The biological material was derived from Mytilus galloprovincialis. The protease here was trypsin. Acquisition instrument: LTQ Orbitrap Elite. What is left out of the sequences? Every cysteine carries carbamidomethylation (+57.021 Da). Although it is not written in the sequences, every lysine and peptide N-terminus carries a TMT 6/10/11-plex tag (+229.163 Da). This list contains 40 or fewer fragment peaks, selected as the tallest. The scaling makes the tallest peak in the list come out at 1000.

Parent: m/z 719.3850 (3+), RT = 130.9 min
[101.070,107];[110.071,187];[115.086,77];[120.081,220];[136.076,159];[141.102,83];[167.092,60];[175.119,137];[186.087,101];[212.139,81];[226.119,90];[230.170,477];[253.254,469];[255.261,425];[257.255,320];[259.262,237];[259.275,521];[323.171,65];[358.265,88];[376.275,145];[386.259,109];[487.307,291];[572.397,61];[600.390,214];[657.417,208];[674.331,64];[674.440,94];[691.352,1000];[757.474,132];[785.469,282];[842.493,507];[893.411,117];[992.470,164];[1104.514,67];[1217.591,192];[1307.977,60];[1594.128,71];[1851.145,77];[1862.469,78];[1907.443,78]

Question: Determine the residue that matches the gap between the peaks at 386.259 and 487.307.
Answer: The step is 101.048; threonine (T) has residue mass 101.048 and matches it.

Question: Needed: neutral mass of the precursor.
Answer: It is 2155.133 Da, since (m/z − 1.00728) × 3 gives that value.

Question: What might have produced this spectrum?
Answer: GVTLGQGPPQVSDPFTGGGR [confident, 99%]

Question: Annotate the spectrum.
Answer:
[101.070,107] imm. Q;[110.071,187] n/a;[115.086,77] n/a;[120.081,220] imm. F;[136.076,159] n/a;[141.102,83] n/a;[167.092,60] n/a;[175.119,137] y1;[186.087,101] internal-GQ;[212.139,81] n/a;[226.119,90] internal-PQ;[230.170,477] whole tag;[253.254,469] n/a;[255.261,425] n/a;[257.255,320] n/a;[259.262,237] n/a;[259.275,521] n/a;[323.171,65] internal-PPQ;[358.265,88] a2;[376.275,145] n/a;[386.259,109] b2;[487.307,291] b3;[572.397,61] a4;[600.390,214] b4;[657.417,208] b5;[674.331,64] y7-NH3;[674.440,94] n/a;[691.352,1000] y7;[757.474,132] a6;[785.469,282] b6;[842.493,507] b7;[893.411,117] y9;[992.470,164] y10;[1104.514,67] n/a;[1217.591,192] y12;[1307.977,60] n/a;[1594.128,71] n/a;[1851.145,77] n/a;[1862.469,78] n/a;[1907.443,78] n/a